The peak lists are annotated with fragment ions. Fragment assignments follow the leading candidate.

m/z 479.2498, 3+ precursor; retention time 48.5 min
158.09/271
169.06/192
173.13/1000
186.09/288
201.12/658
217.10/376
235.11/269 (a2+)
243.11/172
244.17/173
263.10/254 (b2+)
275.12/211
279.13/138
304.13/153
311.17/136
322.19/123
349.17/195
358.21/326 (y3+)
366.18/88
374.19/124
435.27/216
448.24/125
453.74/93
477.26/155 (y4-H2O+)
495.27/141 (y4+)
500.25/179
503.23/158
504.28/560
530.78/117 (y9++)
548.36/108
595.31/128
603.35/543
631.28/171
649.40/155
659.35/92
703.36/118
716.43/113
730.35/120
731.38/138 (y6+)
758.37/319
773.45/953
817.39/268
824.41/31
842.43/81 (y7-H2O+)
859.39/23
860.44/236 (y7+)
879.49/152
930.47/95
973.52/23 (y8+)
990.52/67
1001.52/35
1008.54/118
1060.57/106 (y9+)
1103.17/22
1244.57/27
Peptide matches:
  FDISIEVHHPNK | secure
PTMs: none
Precursor error: +1.4 ppm
Share of listed intensity explained: 17%
Backbone bonds with an ion: 7 of 11
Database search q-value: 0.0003
From protein: Complement C5 isoform X1 (c5, A0A1S3PRG9)
Position in protein: 1393-1404
Residues whose order the peaks leave open: F1-D2, V7-H8, P10-K12
Looks chimeric with: GQGLVSLER, charge 2, m/z 479.77; its peaks: b2+ 186.09, b3+ 243.11, y4+ 504.28, y5+ 603.35, y6+ 716.43, y7+ 773.45

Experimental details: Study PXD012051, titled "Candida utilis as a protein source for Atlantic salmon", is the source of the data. The sample material stems from Salmo salar. Sample details: material: blood plasma. enzyme=trypsin. The instrument used was Q Exactive.